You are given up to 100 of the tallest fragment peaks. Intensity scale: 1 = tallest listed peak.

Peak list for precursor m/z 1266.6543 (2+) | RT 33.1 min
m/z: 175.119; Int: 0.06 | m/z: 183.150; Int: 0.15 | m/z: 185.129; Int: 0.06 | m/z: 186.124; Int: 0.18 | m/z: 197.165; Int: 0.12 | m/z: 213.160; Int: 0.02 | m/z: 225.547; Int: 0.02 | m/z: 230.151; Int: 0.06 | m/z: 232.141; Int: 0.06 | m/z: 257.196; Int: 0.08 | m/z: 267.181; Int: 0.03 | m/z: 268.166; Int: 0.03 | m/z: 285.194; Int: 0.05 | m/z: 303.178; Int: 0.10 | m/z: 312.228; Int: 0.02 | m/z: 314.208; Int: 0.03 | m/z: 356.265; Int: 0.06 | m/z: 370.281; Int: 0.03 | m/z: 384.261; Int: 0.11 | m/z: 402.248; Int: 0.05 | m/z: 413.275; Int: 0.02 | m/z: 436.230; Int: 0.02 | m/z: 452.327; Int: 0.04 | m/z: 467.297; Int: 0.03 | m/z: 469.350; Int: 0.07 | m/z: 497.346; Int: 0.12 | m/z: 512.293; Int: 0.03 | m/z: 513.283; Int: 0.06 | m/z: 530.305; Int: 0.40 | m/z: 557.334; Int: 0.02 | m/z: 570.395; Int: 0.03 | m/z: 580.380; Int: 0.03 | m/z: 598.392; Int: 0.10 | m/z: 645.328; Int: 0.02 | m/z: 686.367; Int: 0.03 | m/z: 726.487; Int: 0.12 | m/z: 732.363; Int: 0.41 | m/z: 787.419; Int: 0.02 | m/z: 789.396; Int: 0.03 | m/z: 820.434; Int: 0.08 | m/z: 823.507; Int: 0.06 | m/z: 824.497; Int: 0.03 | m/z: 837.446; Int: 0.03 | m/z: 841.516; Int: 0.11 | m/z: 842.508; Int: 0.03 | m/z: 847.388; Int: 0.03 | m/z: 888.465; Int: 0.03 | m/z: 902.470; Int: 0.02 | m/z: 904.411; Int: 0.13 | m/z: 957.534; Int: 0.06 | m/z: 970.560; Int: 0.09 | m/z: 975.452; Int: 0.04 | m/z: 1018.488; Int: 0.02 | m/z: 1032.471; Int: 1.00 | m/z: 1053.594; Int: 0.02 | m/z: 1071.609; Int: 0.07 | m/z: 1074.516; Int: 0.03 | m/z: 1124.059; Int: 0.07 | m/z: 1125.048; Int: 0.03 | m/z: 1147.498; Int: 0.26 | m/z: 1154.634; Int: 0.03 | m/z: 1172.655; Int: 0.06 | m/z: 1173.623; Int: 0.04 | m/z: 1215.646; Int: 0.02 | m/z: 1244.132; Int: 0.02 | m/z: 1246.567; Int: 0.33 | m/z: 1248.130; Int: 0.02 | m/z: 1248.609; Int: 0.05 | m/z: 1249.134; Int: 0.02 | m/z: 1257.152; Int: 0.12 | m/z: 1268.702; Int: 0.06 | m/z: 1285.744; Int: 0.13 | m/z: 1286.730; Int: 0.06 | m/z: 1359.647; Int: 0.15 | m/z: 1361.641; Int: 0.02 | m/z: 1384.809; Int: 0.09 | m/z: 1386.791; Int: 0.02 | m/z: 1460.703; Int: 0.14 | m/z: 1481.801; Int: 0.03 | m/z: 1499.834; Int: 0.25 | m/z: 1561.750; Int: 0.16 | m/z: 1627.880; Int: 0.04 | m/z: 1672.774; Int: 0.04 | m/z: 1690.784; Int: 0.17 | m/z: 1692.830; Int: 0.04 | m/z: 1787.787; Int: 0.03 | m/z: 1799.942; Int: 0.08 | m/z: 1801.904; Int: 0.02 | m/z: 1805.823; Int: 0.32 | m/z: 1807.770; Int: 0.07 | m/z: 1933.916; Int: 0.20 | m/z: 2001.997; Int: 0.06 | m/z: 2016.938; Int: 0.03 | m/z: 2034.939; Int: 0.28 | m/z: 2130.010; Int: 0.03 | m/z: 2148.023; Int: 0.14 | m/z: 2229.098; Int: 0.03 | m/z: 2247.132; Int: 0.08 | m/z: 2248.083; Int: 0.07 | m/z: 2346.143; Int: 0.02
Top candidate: K[Carboxymethyl]VVITKDETTIVDGAGDSDQVAGR (prob. 0.70)
Neutral mass: 2531.294 Da
Matched peaks: 175.119 -> y1; 232.141 -> y2; 303.178 -> y3; 402.248 -> y4; 530.305 -> y5; 645.328 -> y6; 732.363 -> y7; 847.388 -> y8; 904.411 -> y9; 975.452 -> y10; 1032.471 -> y11; 1147.498 -> y12; 1246.567 -> y13; 1359.647 -> y14; 1460.703 -> y15; 1561.750 -> y16; 1690.784 -> y17; 1805.823 -> y18; 1933.916 -> y19; 2034.939 -> y20; 2148.023 -> y21; 1074.516 -> y21++; 2247.132 -> y22; 1124.059 -> y22++; 2346.143 -> y23; 842.508 -> b7; 1173.623 -> b10; 1286.730 -> b11; 513.283 -> y5-NH3; 1672.774 -> y17-H2O; 1787.787 -> y18-H2O; 2016.938 -> y20-H2O; 2130.010 -> y21-H2O; 2229.098 -> y22-H2O; 268.166 -> b2-H2O; 824.497 -> b7-H2O; 1268.702 -> b11-H2O; 213.160 -> internal VI; 230.151 -> internal TK; 312.228 -> internal VVI; 314.208 -> internal VIT; 413.275 -> internal VVIT

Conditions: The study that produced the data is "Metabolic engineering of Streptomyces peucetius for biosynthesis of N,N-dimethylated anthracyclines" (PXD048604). The sample material stems from Streptomyces peucetius subsp. caesius. Digestion: trypsin. The spectra come from Q Exactive HF, and fragmentation was by HCD.